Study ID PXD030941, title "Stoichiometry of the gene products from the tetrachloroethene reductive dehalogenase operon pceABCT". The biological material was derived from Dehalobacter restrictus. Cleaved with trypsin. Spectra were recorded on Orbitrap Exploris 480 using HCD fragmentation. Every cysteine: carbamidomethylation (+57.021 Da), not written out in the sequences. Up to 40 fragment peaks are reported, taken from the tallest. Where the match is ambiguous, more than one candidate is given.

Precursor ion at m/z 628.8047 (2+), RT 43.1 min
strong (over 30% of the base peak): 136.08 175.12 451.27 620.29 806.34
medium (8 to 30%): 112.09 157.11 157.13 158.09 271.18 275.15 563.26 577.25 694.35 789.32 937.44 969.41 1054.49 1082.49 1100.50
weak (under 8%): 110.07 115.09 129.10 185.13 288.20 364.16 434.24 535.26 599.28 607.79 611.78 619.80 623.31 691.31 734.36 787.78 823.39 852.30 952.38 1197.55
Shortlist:
1. RYNEAGDYLR (confidence 99%)
Molecular formula: C54H81N17O18; Intensity explained: 85%; Bond coverage: 9 of 9; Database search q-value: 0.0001; Source protein: DUF2007 domain-containing protein (GQ588_09670, A0A857DK57); Taxon: Dehalobacter restrictus; Observed mass: 1255.595 Da
Peak identities: 112.09 [immonium R-17] | 136.08 [immonium Y] | 157.11 [y1-18] | 158.09 [y1-17] | 175.12 [y1] | 271.18 [y2-17] | 288.20 [y2] | 434.24 [y3-17] | 451.27 [y3] | 535.26 [a4] | 563.26 [b4] | 619.80 [prec-18^2+] | 620.29 [prec-17^2+] | 623.31 [y5] | 691.31 [b6] | 694.35 [y6] | 789.32 [b7-17] | 806.34 [b7] | 823.39 [y7] | 937.44 [y8] | 952.38 [b8-17] | 969.41 [b8] | 1054.49 [a9] | 1082.49 [b9] | 1100.50 [y9]